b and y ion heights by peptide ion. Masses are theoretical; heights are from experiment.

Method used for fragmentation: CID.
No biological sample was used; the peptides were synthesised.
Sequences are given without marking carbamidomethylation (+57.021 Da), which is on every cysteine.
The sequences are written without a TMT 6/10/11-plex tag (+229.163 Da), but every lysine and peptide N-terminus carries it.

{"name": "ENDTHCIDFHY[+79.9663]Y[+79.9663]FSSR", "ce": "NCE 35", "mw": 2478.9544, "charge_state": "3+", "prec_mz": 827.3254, "peaks": [[248.629, 8, "y4^2"], [262.151, 3, "y2"], [349.183, 5, "y3"], [359.213, 17, "b1"], [413.698, 12, "b5^2"], [473.256, 17, "b2"], [491.659, 5, "y6^2"], [493.714, 24, "b6^2"], [496.251, 5, "y4"], [550.256, 12, "b7^2"], [560.188, 25, "y7^2"], [588.283, 96, "b3"], [607.769, 92, "b8^2"], [633.723, 40, "y8^2"], [681.303, 17, "b9^2"], [689.330, 37, "b4"], [691.236, 26, "y9^2"], [739.281, 28, "y5"], [747.778, 21, "y10^2"], [749.833, 100, "b10^2"], [871.348, 12, "b11^2"], [896.323, 13, "y12^2"], [946.847, 88, "y13^2"], [982.311, 38, "y6"], [986.420, 11, "b6"], [992.862, 6, "b12^2"], [1004.360, 8, "y14^2"], [1061.382, 4, "y15^2"], [1066.397, 18, "b13^2"], [1099.504, 14, "b7"], [1109.913, 27, "b14^2"], [1119.370, 23, "y7"], [1153.429, 13, "b15^2"], [1214.531, 42, "b8"], [1266.438, 37, "y8"], [1361.599, 6, "b9"], [1381.465, 15, "y9"], [1494.549, 9, "y10"], [1498.658, 24, "b10"], [1791.639, 1, "y12"]]}

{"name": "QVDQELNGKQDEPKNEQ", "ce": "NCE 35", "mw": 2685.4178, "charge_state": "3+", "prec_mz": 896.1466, "peaks": [[358.229, 8, "b1"], [457.297, 5, "b2"], [572.324, 37, "b3"], [700.383, 3, "b4"], [735.919, 13, "b9^2"], [747.420, 2, "y4"], [787.433, 3, "y9^2"], [799.949, 12, "b10^2"], [815.944, 12, "y10^2"], [829.425, 12, "b5"], [844.473, 36, "y5"], [857.462, 100, "b11^2"], [872.965, 8, "y11^2"], [921.984, 30, "b12^2"], [929.507, 13, "y12^2"], [942.509, 5, "b6"], [970.510, 1, "b13^2"], [973.515, 37, "y6"], [994.028, 4, "y13^2"], [1056.552, 7, "b7"], [1058.058, 25, "y14^2"], [1088.542, 5, "y7"], [1113.574, 2, "b8"], [1115.571, 13, "y15^2"], [1165.105, 15, "y16^2"], [1216.601, 4, "y8"], [1270.682, 1, "b16^2"], [1713.917, 1, "b11"]]}

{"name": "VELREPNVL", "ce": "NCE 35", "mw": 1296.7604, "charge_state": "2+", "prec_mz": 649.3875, "peaks": [[231.170, 2, "y2"], [329.239, 14, "b1"], [364.237, 15, "b4^2"], [420.751, 4, "y7^2"], [428.758, 22, "b5^2"], [442.266, 6, "y4"], [458.281, 41, "b2"], [477.285, 4, "b6^2"], [485.272, 4, "y8^2"], [534.306, 36, "b7^2"], [571.309, 14, "y5"], [583.840, 100, "b8^2"], [727.466, 14, "b4"], [840.494, 61, "y7"], [856.509, 11, "b5"], [969.536, 23, "y8"], [1067.605, 5, "b7"]]}

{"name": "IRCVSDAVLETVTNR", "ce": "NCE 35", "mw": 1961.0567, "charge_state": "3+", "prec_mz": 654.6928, "peaks": [[250.181, 2, "b2^2"], [330.197, 2, "b3^2"], [343.254, 2, "b1"], [379.731, 2, "b4^2"], [390.210, 7, "y3"], [423.247, 4, "b5^2"], [466.264, 1, "y8^2"], [480.760, 100, "b6^2"], [489.278, 11, "y4"], [499.355, 2, "b2"], [516.279, 39, "b7^2"], [559.296, 2, "y10^2"], [565.813, 48, "b8^2"], [590.326, 31, "y5"], [602.812, 4, "y11^2"], [622.355, 44, "b9^2"], [686.876, 38, "b10^2"], [719.368, 32, "y6"], [732.362, 2, "y13^2"], [737.400, 18, "b11^2"], [758.454, 1, "b4"], [786.935, 3, "b12^2"], [810.412, 8, "y14^2"], [832.452, 29, "y7"], [837.458, 6, "b13^2"], [845.486, 2, "b5"], [894.480, 7, "b14^2"], [931.521, 7, "y8"], [960.513, 4, "b6"], [1002.558, 37, "y9"], [1031.551, 8, "b7"], [1117.585, 1, "y10"], [1130.619, 9, "b8"], [1243.703, 1, "b9"]]}